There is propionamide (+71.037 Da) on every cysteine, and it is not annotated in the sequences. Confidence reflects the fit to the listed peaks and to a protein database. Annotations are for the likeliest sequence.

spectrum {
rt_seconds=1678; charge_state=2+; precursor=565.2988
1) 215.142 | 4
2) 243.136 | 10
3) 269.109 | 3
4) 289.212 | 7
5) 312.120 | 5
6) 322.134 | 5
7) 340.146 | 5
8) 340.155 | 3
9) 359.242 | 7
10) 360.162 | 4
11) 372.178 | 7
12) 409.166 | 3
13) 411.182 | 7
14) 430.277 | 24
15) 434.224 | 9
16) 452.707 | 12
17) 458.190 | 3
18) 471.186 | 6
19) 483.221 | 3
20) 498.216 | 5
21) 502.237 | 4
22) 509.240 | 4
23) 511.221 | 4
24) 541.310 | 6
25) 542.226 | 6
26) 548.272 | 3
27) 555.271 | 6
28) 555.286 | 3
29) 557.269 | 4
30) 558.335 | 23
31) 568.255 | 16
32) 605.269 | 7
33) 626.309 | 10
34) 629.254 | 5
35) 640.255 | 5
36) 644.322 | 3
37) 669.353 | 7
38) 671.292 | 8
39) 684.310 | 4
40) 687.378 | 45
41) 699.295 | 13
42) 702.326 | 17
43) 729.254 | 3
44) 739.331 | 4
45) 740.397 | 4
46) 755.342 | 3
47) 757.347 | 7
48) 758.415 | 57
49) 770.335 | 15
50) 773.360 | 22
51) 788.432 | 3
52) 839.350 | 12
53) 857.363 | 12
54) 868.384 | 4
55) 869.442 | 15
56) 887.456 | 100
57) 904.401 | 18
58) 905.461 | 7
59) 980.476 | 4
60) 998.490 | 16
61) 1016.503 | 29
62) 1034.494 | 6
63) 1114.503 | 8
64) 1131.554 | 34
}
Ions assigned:
  359.242 y3 +ALR
  430.277 y4 +A
  558.335 y5 +Q
  687.378 y6 +E
  758.415 y7 +A
  887.456 y8 +E
  1016.503 y9 +E
  243.136 b2 +LE
  372.178 b3 +E
  541.310 y5-NH3
  740.397 y7-H2O
  869.442 y8-H2O
  998.490 y9-H2O
  215.142 a2
  458.190 EAEQ internal
Candidate peptides: {"LEEAEQAALR": "high, 99%"}
Modifications: none
Formula: C47H80N14O18
Monoisotopic mass: 1128.5775 Da
Precursor error: +4.9 ppm
Matched intensity: 49%
Cleavages seen: 7 of 9
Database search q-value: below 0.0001
Precursor neutral mass: 1128.583 Da
Order taken from the database: A8-R10

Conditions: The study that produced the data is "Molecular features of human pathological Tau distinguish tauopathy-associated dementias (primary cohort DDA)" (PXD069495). Sample: Homo sapiens. The peptides result from digestion with trypsin. Mass spectrometer: timsTOF Pro.